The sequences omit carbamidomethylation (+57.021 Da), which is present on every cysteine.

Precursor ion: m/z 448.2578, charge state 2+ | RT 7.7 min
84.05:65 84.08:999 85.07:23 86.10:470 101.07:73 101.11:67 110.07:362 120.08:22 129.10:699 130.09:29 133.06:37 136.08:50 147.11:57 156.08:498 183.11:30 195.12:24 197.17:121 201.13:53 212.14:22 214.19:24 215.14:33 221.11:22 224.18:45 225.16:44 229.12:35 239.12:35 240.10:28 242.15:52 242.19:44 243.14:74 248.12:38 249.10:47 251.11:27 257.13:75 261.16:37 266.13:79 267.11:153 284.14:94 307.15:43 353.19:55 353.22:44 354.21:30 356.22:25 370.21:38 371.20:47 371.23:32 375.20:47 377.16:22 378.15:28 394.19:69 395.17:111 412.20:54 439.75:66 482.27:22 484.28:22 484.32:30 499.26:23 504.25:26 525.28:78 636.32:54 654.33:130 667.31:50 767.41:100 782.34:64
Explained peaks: 156.08 is y1 +H | 284.14 is y2 +Q | 412.20 is y3 +Q | 525.28 is y4 +I | 654.33 is y5 +E | 767.41 is y6 +L | 242.19 is b2 +KL | 371.23 is b3 +E | 484.32 is b4 +I | 266.13 is y2-H2O | 267.11 is y2-NH3 | 394.19 is y3-H2O | 395.17 is y3-NH3 | 636.32 is y5-H2O | 375.20 is y6-H2O^2 | 224.18 is b2-H2O | 225.16 is b2-NH3 | 353.22 is b3-H2O | 354.21 is b3-NH3 | 101.11 is a1 | 214.19 is a2 | 439.75 is precursor-NH3^2 | 215.14 is internal LE-CO | 242.15 is internal IQ | 243.14 is internal LE | 257.13 is internal QQ | 353.19 is internal EIQ-H2O | 356.22 is internal LEI | 370.21 is internal IQQ | 371.20 is internal EIQ | 484.28 is internal LEIQ | 499.26 is internal EIQQ | 84.05 is immonium E-H2O | 84.08 is immonium K-NH3 | 86.10 is immonium L/I | 101.07 is immonium Q | 110.07 is immonium H
Assignment: KLEIQQH [99%]
Matched intensity: 72%; Bonds covered: 6 of 6; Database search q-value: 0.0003; Stretches of unproven order: none

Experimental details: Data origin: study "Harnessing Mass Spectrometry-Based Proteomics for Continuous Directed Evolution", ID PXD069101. Organism of origin: Saccharomyces cerevisiae. The protease used was trypsin. Peptide fragmentation: HCD.